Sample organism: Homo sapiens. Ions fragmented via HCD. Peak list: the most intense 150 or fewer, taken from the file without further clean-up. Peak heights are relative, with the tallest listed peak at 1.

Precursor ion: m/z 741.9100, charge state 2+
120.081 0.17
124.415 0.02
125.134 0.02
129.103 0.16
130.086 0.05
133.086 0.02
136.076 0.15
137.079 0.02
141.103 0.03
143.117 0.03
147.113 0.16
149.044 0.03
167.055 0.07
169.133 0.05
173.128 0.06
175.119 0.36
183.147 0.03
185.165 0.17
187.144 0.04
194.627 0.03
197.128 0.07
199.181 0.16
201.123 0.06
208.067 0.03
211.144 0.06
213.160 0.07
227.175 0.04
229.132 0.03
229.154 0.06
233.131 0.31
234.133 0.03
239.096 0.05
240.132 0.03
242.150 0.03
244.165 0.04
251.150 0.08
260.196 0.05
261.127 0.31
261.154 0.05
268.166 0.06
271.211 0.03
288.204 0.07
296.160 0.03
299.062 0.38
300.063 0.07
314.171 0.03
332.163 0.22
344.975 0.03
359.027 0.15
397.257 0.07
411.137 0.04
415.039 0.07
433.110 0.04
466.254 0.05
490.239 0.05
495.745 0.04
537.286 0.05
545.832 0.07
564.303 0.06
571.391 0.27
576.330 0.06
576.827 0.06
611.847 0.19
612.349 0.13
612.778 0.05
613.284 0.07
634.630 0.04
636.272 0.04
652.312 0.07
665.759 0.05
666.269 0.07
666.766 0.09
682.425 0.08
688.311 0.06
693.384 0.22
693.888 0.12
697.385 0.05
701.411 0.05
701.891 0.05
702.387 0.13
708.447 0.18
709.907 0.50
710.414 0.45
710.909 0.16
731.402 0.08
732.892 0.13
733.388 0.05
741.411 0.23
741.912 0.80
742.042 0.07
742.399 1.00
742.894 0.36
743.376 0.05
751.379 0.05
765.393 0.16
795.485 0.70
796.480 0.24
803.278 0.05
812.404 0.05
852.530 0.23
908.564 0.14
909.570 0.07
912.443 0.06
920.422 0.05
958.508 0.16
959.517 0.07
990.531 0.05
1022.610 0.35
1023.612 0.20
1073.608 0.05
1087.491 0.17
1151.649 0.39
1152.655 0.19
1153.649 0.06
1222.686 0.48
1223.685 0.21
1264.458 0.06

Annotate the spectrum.
175.119 y1 | 288.204 y2 | 571.391 y5 | 708.447 y6 | 795.485 y7 | 908.564 y8 | 1022.610 y9 | 1151.649 y10 | 576.330 y10²⁺ | 1222.686 y11 | 611.847 y11²⁺ | 261.127 b2 | 332.163 b3 | 197.128 b2-CH4SO | 268.166 b3-CH4SO | 233.131 a2 | 709.907 parent-CH4SO²⁺ | 741.912 parent²⁺ | 296.160 int LAE-H2O | 314.171 int LAE | 234.133 a2+i | 576.827 y10²⁺+i | 612.349 y11²⁺+i | 710.414 parent-CH4SO²⁺+i | 710.909 parent-CH4SO²⁺+2i | 909.570 y8+i | 1023.612 y9+i | 1152.655 y10+i | 1153.649 y10+2i | 1223.685 y11+i

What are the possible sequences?
M[Oxidation]LAENISHGLLLR, probability 0.99

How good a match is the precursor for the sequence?
Theoretical m/z = 741.9085, thus error = +2.0 ppm.

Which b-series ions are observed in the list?
b2 and b3.

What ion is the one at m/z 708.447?
m/z 708.447 corresponds to y6, i.e. the last 6 residues (HGLLLR), charge 1+.